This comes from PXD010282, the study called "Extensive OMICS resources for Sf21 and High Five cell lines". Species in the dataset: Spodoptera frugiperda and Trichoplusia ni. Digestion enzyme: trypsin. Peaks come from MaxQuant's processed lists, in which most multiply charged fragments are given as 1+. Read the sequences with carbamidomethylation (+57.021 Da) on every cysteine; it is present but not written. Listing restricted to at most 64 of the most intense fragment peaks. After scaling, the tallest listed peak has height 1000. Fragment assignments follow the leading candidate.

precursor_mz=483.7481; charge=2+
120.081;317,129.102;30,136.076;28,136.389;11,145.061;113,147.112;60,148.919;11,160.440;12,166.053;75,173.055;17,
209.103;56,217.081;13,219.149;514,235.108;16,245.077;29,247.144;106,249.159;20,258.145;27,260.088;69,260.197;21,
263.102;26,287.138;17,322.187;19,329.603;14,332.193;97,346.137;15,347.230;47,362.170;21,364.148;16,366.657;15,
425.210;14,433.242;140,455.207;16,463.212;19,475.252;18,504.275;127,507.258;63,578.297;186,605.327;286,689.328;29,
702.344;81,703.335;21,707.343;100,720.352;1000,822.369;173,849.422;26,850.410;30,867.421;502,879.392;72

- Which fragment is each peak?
  147.112 [y(1) +K] | 332.193 [y(3) +GQ] | 433.242 [y(4) +T] | 504.275 [y(5) +A] | 605.327 [y(6) +T] | 720.352 [y(7) +D] | 867.421 [y(8) +F] | 247.144 [b(2) +VF] | 362.170 [b(3) +D] | 463.212 [b(4) +T] | 129.102 [y(1)-H2O] | 258.145 [y(2)-NH3] | 702.344 [y(7)-H2O] | 703.335 [y(7)-NH3] | 425.210 [y(8)-H2O++] | 219.149 [a(2)] | 217.081 [internal DT] | 235.108 [internal FD-CO] | 263.102 [internal FD] | 346.137 [internal FDT-H2O] | 364.148 [internal FDT] | 120.081 [Imm-F]

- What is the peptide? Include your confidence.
  1. VFDTATGQK | near certain, 99%